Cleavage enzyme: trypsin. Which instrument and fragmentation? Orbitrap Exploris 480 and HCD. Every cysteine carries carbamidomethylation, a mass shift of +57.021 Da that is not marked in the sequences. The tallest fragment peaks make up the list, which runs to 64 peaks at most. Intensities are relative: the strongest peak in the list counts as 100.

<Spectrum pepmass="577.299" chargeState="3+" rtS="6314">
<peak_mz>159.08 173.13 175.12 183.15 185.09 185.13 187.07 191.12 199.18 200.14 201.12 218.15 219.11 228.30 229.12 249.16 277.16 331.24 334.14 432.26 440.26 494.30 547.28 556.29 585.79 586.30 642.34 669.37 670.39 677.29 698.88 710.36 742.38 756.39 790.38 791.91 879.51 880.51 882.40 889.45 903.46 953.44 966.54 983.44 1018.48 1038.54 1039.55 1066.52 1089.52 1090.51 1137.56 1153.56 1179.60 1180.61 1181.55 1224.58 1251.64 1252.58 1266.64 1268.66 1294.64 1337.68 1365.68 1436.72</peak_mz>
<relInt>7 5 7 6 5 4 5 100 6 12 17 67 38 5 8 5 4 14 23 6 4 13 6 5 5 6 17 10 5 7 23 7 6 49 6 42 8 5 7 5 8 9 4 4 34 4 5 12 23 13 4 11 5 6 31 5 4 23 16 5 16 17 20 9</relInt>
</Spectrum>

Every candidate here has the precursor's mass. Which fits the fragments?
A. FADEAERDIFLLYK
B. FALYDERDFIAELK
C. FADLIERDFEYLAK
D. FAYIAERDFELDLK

C
b and y ion matches: 5 for A, 3 for B, 10 for C and 3 for D.

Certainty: 0.99
Explained peaks:
| m/z | ion |
|---|---|
| 159.08 | int(AD-CO) |
| 185.13 | int(LA) |
| 187.07 | int(AD) |
| 191.12 | a2 |
| 200.14 | y2-H2O |
| 201.12 | y2-NH3 |
| 218.15 | y2 |
| 219.11 | b2 |
| 229.12 | int(DL) |
| 249.16 | int(YL-CO) |
| 277.16 | int(YL) |
| 331.24 | y3 |
| 334.14 | b3 |
| 494.30 | y4 |
| 585.79 | y9 2+ |
| 586.30 | y9 2+ isotope |
| 642.34 | y10 2+ |
| 698.88 | y11 2+ |
| 756.39 | y12 2+ |
| 791.91 | y13 2+ |
| 1153.56 | y9-NH3 |
| 1266.64 | y10-NH3 |